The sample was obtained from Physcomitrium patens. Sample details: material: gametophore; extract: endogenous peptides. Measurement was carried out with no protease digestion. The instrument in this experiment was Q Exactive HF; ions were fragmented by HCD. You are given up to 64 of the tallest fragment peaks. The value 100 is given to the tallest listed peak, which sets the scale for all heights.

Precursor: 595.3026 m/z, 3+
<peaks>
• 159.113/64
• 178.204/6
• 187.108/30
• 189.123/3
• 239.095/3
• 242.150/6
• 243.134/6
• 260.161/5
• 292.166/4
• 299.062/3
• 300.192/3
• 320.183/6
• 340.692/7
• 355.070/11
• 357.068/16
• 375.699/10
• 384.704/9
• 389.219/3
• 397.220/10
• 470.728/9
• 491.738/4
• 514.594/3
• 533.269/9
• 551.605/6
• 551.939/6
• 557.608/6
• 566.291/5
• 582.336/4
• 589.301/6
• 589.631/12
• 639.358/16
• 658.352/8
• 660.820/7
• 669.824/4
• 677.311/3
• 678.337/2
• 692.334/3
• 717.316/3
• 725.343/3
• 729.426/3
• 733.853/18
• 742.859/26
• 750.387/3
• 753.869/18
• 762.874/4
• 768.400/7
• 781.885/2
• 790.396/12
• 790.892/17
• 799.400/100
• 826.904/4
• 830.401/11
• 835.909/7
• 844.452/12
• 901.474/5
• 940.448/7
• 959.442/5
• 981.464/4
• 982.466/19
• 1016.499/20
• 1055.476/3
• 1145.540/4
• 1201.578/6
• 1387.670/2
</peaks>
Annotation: a2 at 159.11; b2 at 187.11; y2-H2O at 242.15; y2-NH3 at 243.13; y2 at 260.16; b3 at 300.19; y6++ at 320.18; y7-H2O++ at 375.70; y7++ at 384.70; y3 at 397.22; y9++ at 470.73; y15+++ at 533.27; y16+++ at 566.29; y5 at 582.34; precursor-H2O+++ at 589.30; precursor-NH3+++ at 589.63; y6 at 639.36; y13++ at 692.33; b7 at 729.43; y14-H2O++ at 733.85; y14++ at 742.86; y7-H2O at 750.39; b15-H2O++ at 753.87; b15++ at 762.87; y7 at 768.40; y15-H2O++ at 790.40; y15-NH3++ at 790.89; y15++ at 799.40; b16++ at 826.90; b8 at 844.45; b9 at 901.47; y9 at 940.45; b10 at 1016.50; y10 at 1055.48; b11 at 1145.54; b14 at 1387.67
Candidate sequences:
* SVLTRTADGDEGGKHQL, 99%
Mods: none
Molecular formula: C73H122N24O28
Precursor error: -0.0 ppm
Backbone bonds with an ion: 13 of 16
Measured neutral mass: 1782.886 Da
Residues the ladder does not order: R5-A7, G13-K14